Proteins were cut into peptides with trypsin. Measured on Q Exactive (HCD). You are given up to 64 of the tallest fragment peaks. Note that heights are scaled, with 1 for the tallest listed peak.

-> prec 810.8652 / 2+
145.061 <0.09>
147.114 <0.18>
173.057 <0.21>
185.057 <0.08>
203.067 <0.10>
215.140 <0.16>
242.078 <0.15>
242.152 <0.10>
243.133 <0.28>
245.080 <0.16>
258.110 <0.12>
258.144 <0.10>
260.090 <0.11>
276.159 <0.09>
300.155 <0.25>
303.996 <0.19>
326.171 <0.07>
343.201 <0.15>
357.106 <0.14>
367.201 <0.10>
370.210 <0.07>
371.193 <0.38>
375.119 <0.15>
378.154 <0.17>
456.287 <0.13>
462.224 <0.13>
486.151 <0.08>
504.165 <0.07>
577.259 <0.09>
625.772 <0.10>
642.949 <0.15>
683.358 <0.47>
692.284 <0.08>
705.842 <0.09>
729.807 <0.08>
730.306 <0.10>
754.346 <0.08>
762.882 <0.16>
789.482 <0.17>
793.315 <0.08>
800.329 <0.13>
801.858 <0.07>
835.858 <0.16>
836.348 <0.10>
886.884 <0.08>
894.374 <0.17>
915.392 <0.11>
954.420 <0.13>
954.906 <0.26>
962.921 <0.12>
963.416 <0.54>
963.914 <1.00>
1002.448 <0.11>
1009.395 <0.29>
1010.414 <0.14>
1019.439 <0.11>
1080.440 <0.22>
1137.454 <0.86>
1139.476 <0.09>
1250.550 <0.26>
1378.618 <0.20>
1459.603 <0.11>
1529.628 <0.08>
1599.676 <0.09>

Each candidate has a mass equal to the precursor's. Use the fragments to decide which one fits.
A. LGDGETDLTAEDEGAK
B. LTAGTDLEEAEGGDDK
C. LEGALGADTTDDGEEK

(C)

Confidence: near certain, 99%
Matched peaks: 147.11 (y1) | 215.14 (a2) | 242.15 (internal-GAL) | 243.13 (b2) | 258.11 (internal-EGA) | 258.14 (y2-H2O) | 276.16 (y2) | 300.16 (b3) | 343.20 (a4) | 371.19 (b4) | 462.22 (y4) | 577.26 (y5) | 625.77 (y12^2) | 692.28 (y6) | 793.32 (y7) | 801.86 (precursor-H2O^2) | 894.37 (y8) | 1009.40 (y9) | 1080.44 (y10) | 1137.45 (y11) | 1250.55 (y12) | 1378.62 (y14)